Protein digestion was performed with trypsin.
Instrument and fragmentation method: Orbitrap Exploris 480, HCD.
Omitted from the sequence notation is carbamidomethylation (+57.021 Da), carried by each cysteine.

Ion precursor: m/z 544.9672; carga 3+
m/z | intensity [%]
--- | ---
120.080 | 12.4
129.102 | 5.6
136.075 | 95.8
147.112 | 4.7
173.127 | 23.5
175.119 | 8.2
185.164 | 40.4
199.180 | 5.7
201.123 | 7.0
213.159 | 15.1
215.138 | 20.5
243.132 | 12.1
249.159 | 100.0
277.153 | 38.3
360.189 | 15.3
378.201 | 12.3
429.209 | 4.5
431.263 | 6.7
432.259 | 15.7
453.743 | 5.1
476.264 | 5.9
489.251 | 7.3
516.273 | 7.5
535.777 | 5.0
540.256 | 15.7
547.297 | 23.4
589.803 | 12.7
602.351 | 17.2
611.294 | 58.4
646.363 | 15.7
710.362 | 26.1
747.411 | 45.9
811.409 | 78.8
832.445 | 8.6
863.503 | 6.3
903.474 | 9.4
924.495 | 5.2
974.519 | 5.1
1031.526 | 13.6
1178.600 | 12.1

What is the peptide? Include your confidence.
VIEIFGAATEPTKEK - 99%

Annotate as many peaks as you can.
F immonium = 120.080; y(1)-H2O = 129.102; y(1) = 147.112; a(2) = 185.164; b(2) = 213.159; y(10) 2+ = 516.273; y(11) 2+ = 589.803; b(5) = 602.351; y(7) = 832.445; y(8) = 903.474; y(9) = 974.519; b(10) = 1031.526; y(11) = 1178.600

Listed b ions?
b2, b5 and b10.

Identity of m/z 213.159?
m/z 213.159 is assigned as b(2), that is, the first 2 residues (VI), charge 1+.

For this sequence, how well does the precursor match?
Compared with the calculated m/z (544.9663), the error amounts to +1.7 ppm.

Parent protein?
Helicase SKI2W (skih-2, Q19103), residues 247 to 261.